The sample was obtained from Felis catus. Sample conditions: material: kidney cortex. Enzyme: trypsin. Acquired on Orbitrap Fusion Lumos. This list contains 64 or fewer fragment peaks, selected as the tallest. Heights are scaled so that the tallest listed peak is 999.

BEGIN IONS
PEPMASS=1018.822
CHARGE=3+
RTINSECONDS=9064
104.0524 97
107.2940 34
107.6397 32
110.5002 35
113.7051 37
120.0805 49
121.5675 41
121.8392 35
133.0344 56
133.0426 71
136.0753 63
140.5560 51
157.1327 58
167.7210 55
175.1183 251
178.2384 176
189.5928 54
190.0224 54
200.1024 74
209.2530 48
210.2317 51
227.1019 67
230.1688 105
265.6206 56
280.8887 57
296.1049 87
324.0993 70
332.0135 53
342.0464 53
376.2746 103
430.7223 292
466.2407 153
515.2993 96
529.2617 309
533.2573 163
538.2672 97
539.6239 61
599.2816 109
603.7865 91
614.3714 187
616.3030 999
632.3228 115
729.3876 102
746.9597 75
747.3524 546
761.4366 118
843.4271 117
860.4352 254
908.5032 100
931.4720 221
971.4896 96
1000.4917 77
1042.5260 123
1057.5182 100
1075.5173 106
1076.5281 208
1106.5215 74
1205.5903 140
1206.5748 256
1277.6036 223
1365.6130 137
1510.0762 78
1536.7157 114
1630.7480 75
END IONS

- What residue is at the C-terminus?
  That is arginine (R).

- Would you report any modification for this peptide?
  Affirmative: a TMT 6/10/11-plex tag on the N-terminus and carbamidomethylation on C16.

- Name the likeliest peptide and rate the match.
  #1 (tmt)-GMDVDIASGMAIEGIC(cam)YAQNIPTQDR	confident, 99%

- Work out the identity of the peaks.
  - 104.0524: imm(M)
- 133.0426: imm(C(cam))
- 136.0753: imm(Y)
- 175.1183: y1+
- 200.1024: int. AQ
- 230.1688: cleaved tag
- 296.1049: int. C(cam)Y-CO
- 324.0993: int. C(cam)Y
- 533.2573: b3+
- 599.2816: y5-NH3+
- 616.3030: y5+
- 632.3228: b4+
- 729.3876: y6+
- 747.3524: b5+
- 843.4271: y7+
- 860.4352: b6+
- 931.4720: b7+
- 971.4896: y8+
- 1000.4917: b8-H2O+
- 1042.5260: y9+
- 1057.5182: b9-H2O+
- 1075.5173: b9+
- 1205.5903: y10+
- 1206.5748: b10+
- 1277.6036: b11+
- 1365.6130: y11+

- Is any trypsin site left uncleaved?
  No.

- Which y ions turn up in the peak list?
  y1, y5, y6, y7, y8, y9, y10 and y11.

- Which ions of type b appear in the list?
  b3, b4, b5, b6, b7, b9, b10 and b11.

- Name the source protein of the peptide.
  Enoyl-CoA hydratase domain containing 2 (ECHDC2, A0ABI7ZC36), residues 254 to 279.